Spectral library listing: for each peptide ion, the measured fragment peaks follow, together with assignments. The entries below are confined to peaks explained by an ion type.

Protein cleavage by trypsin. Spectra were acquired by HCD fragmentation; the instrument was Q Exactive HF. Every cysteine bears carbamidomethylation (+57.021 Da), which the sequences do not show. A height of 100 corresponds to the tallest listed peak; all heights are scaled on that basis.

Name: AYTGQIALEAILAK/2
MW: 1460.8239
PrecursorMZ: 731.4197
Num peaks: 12
101.072 17 imm Q
136.076 47 imm Y
147.113 12 y1
200.139 28 y2-H2O
207.113 65 a2
235.108 59 b2
287.135 46 TGQ internal
331.236 19 y3
336.158 12 b3
644.402 17 y6
828.519 100 y8
941.597 41 y9
Estimated confidence: 99%

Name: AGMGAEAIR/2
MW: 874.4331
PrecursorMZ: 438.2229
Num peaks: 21
101.071 2 a2
104.053 57 imm M
129.066 7 b2
158.091 1 y1-NH3
161.074 7 GM-CO internal
175.119 13 y1
189.070 9 GM internal
258.107 2 GAE internal
260.106 8 b3
288.203 1 y2
317.126 2 b4
329.148 2 GAEA internal
359.240 13 y3
365.678 1 y7-NH3²⁺
374.193 6 y7²⁺
429.221 2 prec-H2O²⁺
488.276 19 y4
559.318 18 y5
616.341 100 y6
747.378 11 y7
804.402 11 y8
Estimated confidence: 99%